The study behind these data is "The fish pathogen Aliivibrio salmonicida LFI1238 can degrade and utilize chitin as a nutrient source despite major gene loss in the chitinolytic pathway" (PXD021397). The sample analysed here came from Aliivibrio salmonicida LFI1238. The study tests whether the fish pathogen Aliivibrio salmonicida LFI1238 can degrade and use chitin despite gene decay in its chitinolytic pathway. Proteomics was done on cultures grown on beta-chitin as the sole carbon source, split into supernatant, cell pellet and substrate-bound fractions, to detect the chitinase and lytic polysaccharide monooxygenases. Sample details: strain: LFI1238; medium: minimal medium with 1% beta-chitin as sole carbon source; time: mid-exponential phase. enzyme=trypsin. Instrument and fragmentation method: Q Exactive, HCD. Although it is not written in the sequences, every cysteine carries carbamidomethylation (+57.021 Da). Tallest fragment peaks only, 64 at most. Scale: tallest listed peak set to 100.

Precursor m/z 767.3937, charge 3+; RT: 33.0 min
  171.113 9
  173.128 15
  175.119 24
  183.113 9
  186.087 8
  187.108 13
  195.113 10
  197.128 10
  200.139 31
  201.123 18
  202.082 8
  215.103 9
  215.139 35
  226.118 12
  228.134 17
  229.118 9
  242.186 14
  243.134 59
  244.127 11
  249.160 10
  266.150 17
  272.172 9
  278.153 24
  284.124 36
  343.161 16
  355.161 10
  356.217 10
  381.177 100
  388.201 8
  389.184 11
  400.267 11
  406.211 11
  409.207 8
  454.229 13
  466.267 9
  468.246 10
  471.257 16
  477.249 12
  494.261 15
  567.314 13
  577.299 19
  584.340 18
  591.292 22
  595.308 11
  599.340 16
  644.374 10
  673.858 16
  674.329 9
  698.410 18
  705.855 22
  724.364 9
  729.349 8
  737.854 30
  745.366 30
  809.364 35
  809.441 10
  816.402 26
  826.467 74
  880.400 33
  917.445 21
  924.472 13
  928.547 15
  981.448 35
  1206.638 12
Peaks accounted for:
| m/z | ion |
|---|---|
| 215.139 | a2 |
| 226.118 | int TAA-H2O |
| 243.134 | b2 |
| 244.127 | int TAA |
| 266.150 | int PPA |
| 278.153 | y2 |
| 284.124 | int PAD |
| 343.161 | int DVQ |
| 356.217 | b3 |
| 381.177 | int PPAD |
| 388.201 | y3-H2O |
| 389.184 | y3-NH3 |
| 406.211 | y3 |
| 471.257 | int KDVQ |
| 477.249 | y4 |
| 494.261 | int PPADL |
| 591.292 | y5 |
| 595.308 | b11-NH3^2 |
| 599.340 | b5 |
| 674.329 | y6-CH4SO |
| 698.410 | b6 |
| 705.855 | y14-CH4SO^2 |
| 737.854 | y14^2 |
| 745.366 | y7-CH4SO |
| 809.364 | y7 |
| 809.441 | b7-NH3 |
| 816.402 | y8-CH4SO |
| 826.467 | b7 |
| 880.400 | y8 |
| 917.445 | y9-CH4SO |
| 981.448 | y9 |
| 1206.638 | b11 |
Sequences that fit: {"IEIKDVQPPADLTAAM[Oxidation]NAQMK": "almost certain"}
Modified residues: oxidation on M16
Formula: C98H166N26O33S2
Protein: Protein QmcA (VSAL_II0280, B6EQQ6)
Location: 161-181